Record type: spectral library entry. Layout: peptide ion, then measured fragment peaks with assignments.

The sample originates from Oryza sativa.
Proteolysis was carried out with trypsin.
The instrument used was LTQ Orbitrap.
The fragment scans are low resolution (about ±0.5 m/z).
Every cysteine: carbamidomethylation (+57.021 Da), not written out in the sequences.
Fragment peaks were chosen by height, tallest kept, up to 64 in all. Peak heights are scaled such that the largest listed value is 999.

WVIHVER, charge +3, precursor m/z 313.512
110.1 26 immonium H
132.1 67
144.2 14
159.2 45
170.0 748
171.1 48
175.1 29 y1
185.2 32
202.2 52 y3 2+
213.0 24
241.1 38
246.3 97
251.2 22
258.1 74 a2
260.3 267
269.0 62
270.8 508 y4 2+
286.1 70
287.1 13
294.1 18
298.8 19
302.1 22
304.3 126 y2
308.0 12
327.3 581 y5 2+
332.4 44
350.3 46
354.1 15
359.5 27
376.9 999 y6 2+
378.0 20
382.0 17
383.2 15
389.8 36
395.9 20
403.2 303 y3
404.4 315
449.3 10
491.2 22
519.2 61
520.3 14
540.3 191 y4
541.4 44 y4 M+1
Confidence: very high, 99%

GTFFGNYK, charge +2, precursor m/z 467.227
147.1 13
159.1 59 b2
243.2 13
288.1 152 b3-H2O
295.0 29
306.1 40 b3
310.3 34 y2
388.3 693 y6 2+
391.1 17
407.3 14
408.1 19
417.6 13
424.0 86 y3
425.2 104 a4
427.8 114
435.2 14
436.3 931
438.6 22 y7 2+
440.9 10
444.7 17
446.2 20
449.5 81
453.1 173 b4
454.8 14
458.3 999 parent-H2O 2+
458.9 34
481.3 457 y4
487.4 14
492.2 23 b5-H2O
508.3 14
510.5 16
520.8 28
565.2 14
577.8 15
578.4 56
593.5 19
594.2 11
606.4 14
607.2 18
614.8 20
624.2 19
626.1 15
628.4 679 y5
634.6 43
635.3 27
635.9 11
769.7 19
770.5 17
775.4 642 y6
787.3 15
Confidence: very high, 99%